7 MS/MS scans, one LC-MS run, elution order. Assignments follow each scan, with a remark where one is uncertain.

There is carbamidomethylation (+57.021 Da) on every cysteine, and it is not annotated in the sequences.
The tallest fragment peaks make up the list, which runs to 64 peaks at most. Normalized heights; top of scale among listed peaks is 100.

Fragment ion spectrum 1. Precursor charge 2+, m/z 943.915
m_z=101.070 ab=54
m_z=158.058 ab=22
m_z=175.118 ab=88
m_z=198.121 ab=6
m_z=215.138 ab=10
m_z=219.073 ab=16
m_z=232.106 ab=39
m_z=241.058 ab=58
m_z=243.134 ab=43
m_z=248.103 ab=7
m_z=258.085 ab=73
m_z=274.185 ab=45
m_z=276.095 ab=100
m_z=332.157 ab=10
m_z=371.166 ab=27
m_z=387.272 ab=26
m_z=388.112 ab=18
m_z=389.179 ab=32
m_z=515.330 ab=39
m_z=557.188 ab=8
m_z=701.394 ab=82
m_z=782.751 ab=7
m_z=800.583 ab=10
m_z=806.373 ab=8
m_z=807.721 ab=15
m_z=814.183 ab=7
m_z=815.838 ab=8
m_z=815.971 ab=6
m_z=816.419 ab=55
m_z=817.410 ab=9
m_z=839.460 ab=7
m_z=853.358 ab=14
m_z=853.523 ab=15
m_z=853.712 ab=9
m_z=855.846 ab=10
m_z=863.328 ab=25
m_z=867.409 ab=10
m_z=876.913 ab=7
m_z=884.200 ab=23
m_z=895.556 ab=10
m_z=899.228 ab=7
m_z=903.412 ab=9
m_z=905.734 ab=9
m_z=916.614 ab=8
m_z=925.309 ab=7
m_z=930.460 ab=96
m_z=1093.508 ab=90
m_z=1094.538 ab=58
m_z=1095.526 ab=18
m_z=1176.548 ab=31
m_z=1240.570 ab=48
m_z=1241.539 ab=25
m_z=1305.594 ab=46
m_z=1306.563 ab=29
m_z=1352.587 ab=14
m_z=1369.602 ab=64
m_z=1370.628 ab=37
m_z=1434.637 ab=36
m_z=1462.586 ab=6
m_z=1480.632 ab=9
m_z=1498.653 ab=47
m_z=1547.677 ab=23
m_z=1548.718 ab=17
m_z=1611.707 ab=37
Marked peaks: 175.118 -> y1 +R, 274.185 -> y2 +V, 387.272 -> y3 +L, 515.330 -> y4 +Q, 701.394 -> y6 +GE, 816.419 -> y7 +D, 930.460 -> y8 +N, 1093.508 -> y9 +Y, 1240.570 -> y10 +M(+15.99), 1369.602 -> y11 +E, 1498.653 -> y12 +E, 1611.707 -> y13 +L, 806.373 -> y13(2+), 276.095 -> b2 +GW(+31.99), 389.179 -> b3 +L, 1352.587 -> y11-NH3, 1434.637 -> y12-CH4SO, 1480.632 -> y12-H2O, 258.085 -> b2-H2O, 371.166 -> b3-H2O, 248.103 -> a2, 215.138 -> int. LE-CO, 243.134 -> int. LE, 332.157 -> int. W(+31.99)L, 101.070 -> imm Q
Candidate sequences:
* GW(+31.99)LEEM(+15.99)YNDGEQLVR | 0.90

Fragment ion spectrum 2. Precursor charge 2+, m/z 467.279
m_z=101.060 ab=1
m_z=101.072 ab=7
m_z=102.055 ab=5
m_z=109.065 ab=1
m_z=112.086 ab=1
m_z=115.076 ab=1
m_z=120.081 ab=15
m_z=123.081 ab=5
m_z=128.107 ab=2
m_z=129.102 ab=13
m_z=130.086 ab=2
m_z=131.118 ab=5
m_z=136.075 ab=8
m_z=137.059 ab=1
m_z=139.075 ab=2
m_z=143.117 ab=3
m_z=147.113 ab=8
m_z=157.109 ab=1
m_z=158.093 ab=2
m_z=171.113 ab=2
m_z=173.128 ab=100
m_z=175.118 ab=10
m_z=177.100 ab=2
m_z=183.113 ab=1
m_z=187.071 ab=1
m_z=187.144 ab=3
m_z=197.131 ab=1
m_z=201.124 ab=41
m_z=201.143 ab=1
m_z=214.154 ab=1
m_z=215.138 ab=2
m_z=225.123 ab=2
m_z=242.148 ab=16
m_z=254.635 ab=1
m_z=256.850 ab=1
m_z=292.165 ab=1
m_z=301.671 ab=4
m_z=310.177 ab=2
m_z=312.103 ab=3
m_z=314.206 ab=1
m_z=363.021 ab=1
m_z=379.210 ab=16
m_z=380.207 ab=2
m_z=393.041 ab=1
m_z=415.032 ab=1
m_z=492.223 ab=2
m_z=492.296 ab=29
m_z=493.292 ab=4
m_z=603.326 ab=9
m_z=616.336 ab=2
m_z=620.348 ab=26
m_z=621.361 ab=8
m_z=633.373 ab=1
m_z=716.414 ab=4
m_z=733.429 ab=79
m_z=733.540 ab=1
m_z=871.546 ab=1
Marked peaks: 175.118 -> y1 +R, 379.210 -> y3 +GF, 492.296 -> y4 +I, 620.348 -> y5 +Q, 733.429 -> y6 +L, 201.124 -> b2 +TV, 314.206 -> b3 +L, 157.109 -> y1-H2O, 158.093 -> y1-NH3, 603.326 -> y5-NH3, 716.414 -> y6-NH3, 183.113 -> b2-H2O, 173.128 -> a2, 143.117 -> int. IG-CO, 171.113 -> int. IG, 214.154 -> int. LQ-CO, 242.148 -> int. LQ, 101.072 -> imm Q, 112.086 -> imm R-NH3, 120.081 -> imm F
Candidate sequences:
* TVLQIGFR | 0.99

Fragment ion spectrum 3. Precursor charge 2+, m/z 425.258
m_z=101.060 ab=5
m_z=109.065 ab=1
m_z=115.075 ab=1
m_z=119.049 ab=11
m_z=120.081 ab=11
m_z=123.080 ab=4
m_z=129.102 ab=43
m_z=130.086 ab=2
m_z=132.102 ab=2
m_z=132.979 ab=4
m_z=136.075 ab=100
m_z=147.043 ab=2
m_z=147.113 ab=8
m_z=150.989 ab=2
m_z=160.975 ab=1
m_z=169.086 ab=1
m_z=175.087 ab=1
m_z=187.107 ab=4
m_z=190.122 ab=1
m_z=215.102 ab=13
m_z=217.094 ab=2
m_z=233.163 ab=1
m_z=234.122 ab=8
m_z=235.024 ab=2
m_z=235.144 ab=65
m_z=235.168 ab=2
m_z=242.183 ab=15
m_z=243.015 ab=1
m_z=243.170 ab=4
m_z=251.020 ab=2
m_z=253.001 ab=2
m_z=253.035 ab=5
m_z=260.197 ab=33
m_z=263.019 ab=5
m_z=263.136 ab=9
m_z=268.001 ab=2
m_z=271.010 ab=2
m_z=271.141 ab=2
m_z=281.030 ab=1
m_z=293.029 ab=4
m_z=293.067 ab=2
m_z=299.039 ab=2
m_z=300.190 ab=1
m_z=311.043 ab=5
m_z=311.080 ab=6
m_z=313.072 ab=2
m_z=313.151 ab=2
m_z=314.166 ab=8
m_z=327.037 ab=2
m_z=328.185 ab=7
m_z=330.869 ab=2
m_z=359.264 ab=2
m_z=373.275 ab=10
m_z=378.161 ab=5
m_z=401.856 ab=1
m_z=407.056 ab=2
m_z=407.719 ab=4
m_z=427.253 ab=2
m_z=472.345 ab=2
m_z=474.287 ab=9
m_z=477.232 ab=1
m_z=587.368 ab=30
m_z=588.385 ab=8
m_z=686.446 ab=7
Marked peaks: 132.102 -> y1 +L, 260.197 -> y2 +K, 373.275 -> y3 +I, 472.345 -> y4 +V, 587.368 -> y5 +D, 686.446 -> y6 +V, 263.136 -> b2 +YV, 378.161 -> b3 +D, 477.232 -> b4 +V, 242.183 -> y2-H2O, 243.170 -> y2-NH3, 235.144 -> a2, 187.107 -> int. VD-CO, 215.102 -> int. VD, 314.166 -> int. VDV, 328.185 -> int. DVI, 427.253 -> int. VDVI, 136.075 -> imm Y
Candidate sequences:
* YVDVIKL | 0.99

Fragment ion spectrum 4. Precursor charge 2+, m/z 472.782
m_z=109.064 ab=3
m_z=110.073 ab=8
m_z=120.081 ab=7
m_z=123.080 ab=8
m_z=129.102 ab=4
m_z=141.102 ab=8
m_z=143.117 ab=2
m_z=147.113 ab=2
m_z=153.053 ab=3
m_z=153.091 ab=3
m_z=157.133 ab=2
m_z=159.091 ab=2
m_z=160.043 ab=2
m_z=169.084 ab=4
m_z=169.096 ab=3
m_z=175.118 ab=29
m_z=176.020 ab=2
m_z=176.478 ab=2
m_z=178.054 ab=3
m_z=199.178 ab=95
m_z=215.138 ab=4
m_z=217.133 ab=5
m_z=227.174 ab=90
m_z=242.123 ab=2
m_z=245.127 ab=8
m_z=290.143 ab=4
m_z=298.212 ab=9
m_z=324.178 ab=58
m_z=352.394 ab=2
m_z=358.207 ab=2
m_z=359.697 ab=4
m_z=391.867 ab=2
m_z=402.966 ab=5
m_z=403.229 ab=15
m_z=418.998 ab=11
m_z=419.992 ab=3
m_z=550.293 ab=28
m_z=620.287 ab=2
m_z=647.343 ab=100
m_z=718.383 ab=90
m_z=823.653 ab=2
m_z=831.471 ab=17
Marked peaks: 175.118 -> y1 +R, 290.143 -> y2 +D, 403.229 -> y3 +L, 550.293 -> y4 +F, 647.343 -> y5 +P, 324.178 -> y5(2+), 718.383 -> y6 +A, 359.697 -> y6(2+), 831.471 -> y7 +L, 227.174 -> b2 +LL, 298.212 -> b3 +A, 199.178 -> a2, 141.102 -> int. AP-CO, 169.096 -> int. AP, 217.133 -> int. PF-CO, 245.127 -> int. PF, 120.081 -> imm F
Candidate sequences:
* LLAPFLDR | 0.99

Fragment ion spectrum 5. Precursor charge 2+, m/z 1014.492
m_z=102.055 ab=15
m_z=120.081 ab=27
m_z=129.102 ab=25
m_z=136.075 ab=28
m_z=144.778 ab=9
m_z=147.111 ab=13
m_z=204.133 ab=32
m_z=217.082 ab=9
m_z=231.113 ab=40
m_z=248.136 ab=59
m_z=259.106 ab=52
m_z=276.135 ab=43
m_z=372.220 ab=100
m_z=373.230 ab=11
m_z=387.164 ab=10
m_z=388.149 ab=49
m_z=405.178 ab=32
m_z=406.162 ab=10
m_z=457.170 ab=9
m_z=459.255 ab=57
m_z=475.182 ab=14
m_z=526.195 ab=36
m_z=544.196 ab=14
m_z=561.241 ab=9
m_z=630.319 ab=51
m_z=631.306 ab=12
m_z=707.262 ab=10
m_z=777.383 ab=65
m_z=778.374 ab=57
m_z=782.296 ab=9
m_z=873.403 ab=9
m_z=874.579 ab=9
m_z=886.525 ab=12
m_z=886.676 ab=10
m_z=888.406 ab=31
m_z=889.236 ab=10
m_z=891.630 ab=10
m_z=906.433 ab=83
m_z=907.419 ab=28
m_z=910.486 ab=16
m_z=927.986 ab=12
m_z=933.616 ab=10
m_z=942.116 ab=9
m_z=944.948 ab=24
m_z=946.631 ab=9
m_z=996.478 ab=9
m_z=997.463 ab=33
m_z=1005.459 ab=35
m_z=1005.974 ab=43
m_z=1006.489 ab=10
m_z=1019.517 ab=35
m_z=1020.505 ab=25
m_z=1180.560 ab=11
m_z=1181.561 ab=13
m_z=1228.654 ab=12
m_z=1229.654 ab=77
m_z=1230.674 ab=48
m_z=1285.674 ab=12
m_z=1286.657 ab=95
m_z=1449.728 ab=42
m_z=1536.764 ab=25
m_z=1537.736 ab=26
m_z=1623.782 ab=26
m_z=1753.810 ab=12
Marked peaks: 147.111 -> y1 +K, 204.133 -> y2 +G, 372.220 -> y4 +PA, 459.255 -> y5 +S, 630.319 -> y7 +GN, 777.383 -> y8 +F, 906.433 -> y9 +Q(+0.98), 1019.517 -> y10 +L, 1229.654 -> y12 +PL, 1286.657 -> y13 +G, 1449.728 -> y14 +Y, 1536.764 -> y15 +S, 1623.782 -> y16 +S, 276.135 -> b2 +QF, 405.178 -> b3 +E, 1753.810 -> b16, 129.102 -> y1-H2O, 888.406 -> y9-H2O, 259.106 -> b2-NH3, 387.164 -> b3-H2O, 388.149 -> b3-NH3, 475.182 -> b4-NH3, 561.241 -> b5-H2O, 782.296 -> b7-NH3, 248.136 -> a2, 1005.974 -> precursor-NH3(2+), 217.082 -> int. ES, 102.055 -> imm E, 120.081 -> imm F, 136.075 -> imm Y
Candidate sequences:
* QFESSYGPLLQ(+0.98)FGNSPAGK | 0.95

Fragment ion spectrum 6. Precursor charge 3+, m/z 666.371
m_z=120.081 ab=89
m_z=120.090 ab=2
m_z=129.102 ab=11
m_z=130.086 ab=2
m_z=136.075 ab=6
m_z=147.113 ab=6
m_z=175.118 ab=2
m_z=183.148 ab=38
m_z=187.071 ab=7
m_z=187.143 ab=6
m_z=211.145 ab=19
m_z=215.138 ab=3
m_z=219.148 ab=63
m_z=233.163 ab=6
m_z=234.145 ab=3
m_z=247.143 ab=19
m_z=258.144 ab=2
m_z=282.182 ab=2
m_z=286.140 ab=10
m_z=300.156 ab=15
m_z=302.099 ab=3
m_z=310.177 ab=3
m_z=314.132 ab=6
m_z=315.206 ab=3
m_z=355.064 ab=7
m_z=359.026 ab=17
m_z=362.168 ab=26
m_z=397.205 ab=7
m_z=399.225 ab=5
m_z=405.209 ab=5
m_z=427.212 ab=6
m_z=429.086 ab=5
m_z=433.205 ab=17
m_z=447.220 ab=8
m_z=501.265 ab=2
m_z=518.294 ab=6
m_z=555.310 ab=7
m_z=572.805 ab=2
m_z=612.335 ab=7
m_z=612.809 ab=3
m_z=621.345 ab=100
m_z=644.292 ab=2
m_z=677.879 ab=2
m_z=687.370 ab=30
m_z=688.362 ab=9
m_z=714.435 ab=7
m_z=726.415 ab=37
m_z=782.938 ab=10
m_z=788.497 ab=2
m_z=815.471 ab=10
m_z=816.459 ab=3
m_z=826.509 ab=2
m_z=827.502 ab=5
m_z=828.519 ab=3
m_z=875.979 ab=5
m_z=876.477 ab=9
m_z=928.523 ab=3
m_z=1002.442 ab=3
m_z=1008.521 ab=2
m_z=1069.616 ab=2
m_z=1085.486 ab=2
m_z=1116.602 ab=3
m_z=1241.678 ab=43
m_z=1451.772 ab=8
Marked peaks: 147.113 -> y1 +K, 234.145 -> y2 +S, 687.370 -> y6, 815.471 -> y7 +K, 572.805 -> y10(2+) +DTL, 1241.678 -> y11 +P, 621.345 -> y11(2+), 677.879 -> y12(2+) +I, 726.415 -> y13(2+) +P, 782.938 -> y14(2+) +L, 875.979 -> y16(2+) +DA, 247.143 -> b2 +FV, 362.168 -> b3 +D, 433.205 -> b4 +A, 129.102 -> y1-H2O, 130.086 -> y1-NH3, 399.225 -> y7-H2O(2+), 612.335 -> y11-H2O(2+), 219.148 -> a2, 183.148 -> int. LP-CO, 187.071 -> int. DA, 187.143 -> int. TL-CO, 211.145 -> int. LP, 215.138 -> int. TL, 282.182 -> int. ALP, 286.140 -> int. VDA, 300.156 -> int. DAL, 314.132 -> int. PDT, 397.205 -> int. DALP, 555.310 -> int. PDTLK, 120.081 -> imm F, 876.477 -> y16(2+) 13C
Candidate sequences:
* FVDALPIPDTLKPVQQ(+0.98)SK | 0.50
* FVDALPIPDTLKPVQ(+0.98)QSK | 0.45
Positional isomers that this scan does not fully resolve.

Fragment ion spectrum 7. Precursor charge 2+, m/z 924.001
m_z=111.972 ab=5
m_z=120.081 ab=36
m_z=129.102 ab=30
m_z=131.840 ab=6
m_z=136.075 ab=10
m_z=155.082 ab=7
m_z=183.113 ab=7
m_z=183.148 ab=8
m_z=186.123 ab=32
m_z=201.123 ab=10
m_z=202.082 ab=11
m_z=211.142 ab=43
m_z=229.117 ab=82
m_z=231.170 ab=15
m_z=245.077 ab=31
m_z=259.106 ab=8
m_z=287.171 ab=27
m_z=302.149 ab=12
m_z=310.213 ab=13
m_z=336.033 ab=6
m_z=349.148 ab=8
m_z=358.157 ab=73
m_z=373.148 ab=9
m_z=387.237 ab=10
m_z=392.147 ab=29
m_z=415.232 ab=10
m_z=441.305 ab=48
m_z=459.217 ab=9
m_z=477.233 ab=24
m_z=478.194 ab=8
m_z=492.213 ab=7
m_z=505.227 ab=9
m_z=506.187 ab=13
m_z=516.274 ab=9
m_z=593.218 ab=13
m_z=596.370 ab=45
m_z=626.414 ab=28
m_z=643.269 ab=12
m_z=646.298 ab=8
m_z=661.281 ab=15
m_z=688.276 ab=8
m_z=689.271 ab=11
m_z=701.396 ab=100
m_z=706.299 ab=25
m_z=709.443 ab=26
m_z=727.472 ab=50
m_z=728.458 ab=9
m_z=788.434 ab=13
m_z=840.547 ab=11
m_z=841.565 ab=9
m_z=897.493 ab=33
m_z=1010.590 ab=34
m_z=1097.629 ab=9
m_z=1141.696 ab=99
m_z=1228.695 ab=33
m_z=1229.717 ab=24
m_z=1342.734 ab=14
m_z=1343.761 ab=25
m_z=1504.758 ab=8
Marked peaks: 231.170 -> y2 +VL, 441.305 -> y4 +PL, 626.414 -> y6 +GK, 727.472 -> y7 +T, 840.547 -> y8 +I, 1141.696 -> y11 +PGF, 229.117 -> b2 +ID, 358.157 -> b3 +E, 505.227 -> b4 +F, 706.299 -> b6 +NS, 709.443 -> y7-H2O, 688.276 -> b6-H2O, 689.271 -> b6-NH3, 201.123 -> a2, 477.233 -> a4, 287.171 -> int. TGK, 302.149 -> int. PGF, 310.213 -> int. PLV, 349.148 -> int. FNS, 415.232 -> int. PGFI, 478.194 -> int. EFNS, 506.187 -> int. DEFN, 120.081 -> imm F
Candidate sequences:
* IDEFNSPGFITGKPLVL | 0.99

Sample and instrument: Sampled organism(s): Bacillus subtilis. Recorded for this sample: strain: NCIB3610. The sample was digested using trypsin. Mass spectrometer used: Q Exactive.